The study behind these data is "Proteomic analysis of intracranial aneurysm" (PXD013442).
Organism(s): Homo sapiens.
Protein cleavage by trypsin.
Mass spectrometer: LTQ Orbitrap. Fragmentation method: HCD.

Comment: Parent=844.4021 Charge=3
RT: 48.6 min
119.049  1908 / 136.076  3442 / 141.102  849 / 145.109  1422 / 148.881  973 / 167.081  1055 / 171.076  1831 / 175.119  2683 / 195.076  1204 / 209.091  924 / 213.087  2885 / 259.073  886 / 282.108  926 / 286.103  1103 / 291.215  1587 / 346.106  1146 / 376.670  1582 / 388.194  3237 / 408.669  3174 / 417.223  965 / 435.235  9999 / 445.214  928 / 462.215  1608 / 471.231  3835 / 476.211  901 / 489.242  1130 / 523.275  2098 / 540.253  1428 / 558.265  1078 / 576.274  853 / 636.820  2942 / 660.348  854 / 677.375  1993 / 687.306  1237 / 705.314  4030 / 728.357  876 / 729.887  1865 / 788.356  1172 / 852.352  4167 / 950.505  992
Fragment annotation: imm(Y) 136.076 | whole tag 145.109 | y1 175.119 | int(PD) 213.087 | b3 388.194 | y3-H2O 417.223 | y3 435.235 | b4-H2O 471.231 | b4 489.242 | b5-H2O 558.265 | b5 576.274 | y10-H2O++ 636.820 | b6-H2O 687.306 | b6 705.314 | b7-CH4SO 788.356 | b7 852.352
Peptide call: [iTRAQ4plex]-GGETSEM[Oxidation]YLIQPDSSVK[Glutaryl]PYR
Conf.: 35%
Alternatives: something unlisted (65%)
Measured neutral mass: 2530.184 Da